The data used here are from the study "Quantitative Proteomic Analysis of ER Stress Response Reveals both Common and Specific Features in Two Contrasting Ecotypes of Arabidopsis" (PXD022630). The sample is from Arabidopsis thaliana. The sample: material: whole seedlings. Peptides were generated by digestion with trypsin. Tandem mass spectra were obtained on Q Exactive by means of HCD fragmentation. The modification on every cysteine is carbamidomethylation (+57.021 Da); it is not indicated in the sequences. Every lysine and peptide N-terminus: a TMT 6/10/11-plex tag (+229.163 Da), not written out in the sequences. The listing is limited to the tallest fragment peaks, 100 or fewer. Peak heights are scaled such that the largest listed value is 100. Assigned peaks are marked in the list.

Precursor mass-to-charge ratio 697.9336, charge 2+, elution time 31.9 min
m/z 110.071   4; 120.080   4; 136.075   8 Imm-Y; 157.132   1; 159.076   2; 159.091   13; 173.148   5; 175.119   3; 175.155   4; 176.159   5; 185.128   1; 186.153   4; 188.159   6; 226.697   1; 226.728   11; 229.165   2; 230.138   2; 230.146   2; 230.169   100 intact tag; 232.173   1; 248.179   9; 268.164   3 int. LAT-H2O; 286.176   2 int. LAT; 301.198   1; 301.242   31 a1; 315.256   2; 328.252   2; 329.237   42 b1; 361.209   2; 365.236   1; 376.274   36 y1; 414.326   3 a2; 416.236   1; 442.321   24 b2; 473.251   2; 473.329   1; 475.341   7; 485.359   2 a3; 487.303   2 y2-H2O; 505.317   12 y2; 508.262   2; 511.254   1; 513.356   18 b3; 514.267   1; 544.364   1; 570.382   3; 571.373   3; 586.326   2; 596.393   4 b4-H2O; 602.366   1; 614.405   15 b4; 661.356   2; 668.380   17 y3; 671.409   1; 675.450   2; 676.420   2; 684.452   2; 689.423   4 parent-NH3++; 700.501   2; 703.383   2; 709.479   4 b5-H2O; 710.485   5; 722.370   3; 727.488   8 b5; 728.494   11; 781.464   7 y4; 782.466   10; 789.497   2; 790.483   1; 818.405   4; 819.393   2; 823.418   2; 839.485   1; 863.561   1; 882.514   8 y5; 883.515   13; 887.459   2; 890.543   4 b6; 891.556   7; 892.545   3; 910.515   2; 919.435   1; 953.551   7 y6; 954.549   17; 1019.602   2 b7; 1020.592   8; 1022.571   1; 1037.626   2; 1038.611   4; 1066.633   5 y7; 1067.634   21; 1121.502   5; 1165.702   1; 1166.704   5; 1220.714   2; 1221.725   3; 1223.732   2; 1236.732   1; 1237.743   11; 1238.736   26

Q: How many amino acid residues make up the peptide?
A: Length: 8 residues.

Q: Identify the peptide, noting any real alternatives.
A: VLATLYEK
Certainty: 99%